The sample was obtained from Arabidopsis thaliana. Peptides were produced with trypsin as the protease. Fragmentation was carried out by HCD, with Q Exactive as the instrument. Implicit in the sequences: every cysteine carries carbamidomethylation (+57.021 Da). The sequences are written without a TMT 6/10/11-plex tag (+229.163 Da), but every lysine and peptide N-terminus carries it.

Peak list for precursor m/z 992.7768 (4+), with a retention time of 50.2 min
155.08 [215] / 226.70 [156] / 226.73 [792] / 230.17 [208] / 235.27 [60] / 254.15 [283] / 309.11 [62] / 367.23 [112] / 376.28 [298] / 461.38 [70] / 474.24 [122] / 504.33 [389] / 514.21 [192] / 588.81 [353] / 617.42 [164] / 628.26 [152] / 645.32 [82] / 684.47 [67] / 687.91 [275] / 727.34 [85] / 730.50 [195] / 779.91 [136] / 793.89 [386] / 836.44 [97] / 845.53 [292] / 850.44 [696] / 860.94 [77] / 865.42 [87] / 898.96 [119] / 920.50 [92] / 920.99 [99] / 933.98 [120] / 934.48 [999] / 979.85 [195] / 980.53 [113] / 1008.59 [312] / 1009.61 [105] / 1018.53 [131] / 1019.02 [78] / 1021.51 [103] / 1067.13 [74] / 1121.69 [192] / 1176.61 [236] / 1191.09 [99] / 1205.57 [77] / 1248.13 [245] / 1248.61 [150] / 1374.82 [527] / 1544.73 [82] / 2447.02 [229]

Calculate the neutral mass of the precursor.
Taking the proton mass 1.00728 off the m/z and then multiplying by 4 gives 3967.078 Da.

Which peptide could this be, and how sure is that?
EDSEEKPPSELPAPATEDNVPGVLYDLLQK - 99%

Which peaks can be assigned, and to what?
155.08 internal PG; 230.17 whole tag; 254.15 internal VPG; 367.23 internal PGVL; 376.28 y1; 474.24 b2; 504.33 y2; 514.21 internal PATED; 588.81 b6++; 617.42 y3; 628.26 internal PATEDN; 645.32 internal PGVLYD; 687.91 y10++; 730.50 y4; 793.89 b10++; 845.53 y5; 850.44 b11++; 898.96 b12++; 934.48 b13++; 1008.59 y6; 1009.61 y6 iso1; 1018.53 b15++; 1019.02 b15++ iso1; 1121.69 y7; 1176.61 b6; 1191.09 b18++; 1248.13 b19++; 1248.61 b19++ iso1; 1374.82 y10

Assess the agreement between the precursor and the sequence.
Calculated m/z: 992.7803; error: -3.6 ppm.

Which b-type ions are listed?
b2, b6, b10, b11, b12, b13, b15, b18 and b19.

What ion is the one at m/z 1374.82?
The signal at m/z 1374.82 is annotated y10: the last 10 residues (PGVLYDLLQK), charge 1+.

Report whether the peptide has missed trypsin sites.
Zero missed sites.